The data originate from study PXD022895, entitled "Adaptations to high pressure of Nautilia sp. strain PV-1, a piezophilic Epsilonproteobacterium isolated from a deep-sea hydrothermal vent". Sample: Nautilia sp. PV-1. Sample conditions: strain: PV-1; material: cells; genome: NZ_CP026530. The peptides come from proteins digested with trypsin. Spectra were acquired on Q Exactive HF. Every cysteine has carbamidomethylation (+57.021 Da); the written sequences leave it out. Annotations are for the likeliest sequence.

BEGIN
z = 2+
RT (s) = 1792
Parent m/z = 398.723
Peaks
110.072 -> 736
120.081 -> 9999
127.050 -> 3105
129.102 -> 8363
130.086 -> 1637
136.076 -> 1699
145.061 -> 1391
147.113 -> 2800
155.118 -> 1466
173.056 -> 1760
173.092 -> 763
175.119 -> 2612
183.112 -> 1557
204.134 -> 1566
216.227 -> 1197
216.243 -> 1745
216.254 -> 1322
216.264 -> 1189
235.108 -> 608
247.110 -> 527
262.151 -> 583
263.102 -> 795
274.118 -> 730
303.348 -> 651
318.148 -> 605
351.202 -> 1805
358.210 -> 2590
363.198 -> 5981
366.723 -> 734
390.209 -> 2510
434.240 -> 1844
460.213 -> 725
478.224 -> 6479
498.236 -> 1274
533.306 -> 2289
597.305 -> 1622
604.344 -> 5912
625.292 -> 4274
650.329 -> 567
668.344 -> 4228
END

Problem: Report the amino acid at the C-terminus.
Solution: Lysine [K].

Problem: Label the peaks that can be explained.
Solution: {"147.113": "y1", "204.134": "y2", "351.202": "y3", "498.236": "y4", "597.305": "y5", "668.344": "y6", "650.329": "b6", "129.102": "y1-H2O", "130.086": "y1-NH3", "434.240": "y4-CH4SO", "533.306": "y5-CH4SO", "604.344": "y6-CH4SO", "183.112": "b2-NH3", "366.723": "parent-CH4SO^2", "390.209": "parent-NH3^2", "318.148": "int. AVM[Oxidation]", "120.081": "imm. F"}

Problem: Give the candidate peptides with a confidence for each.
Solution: KAVM[Oxidation]FGK
P(correct): 99%
Competing matches: n/a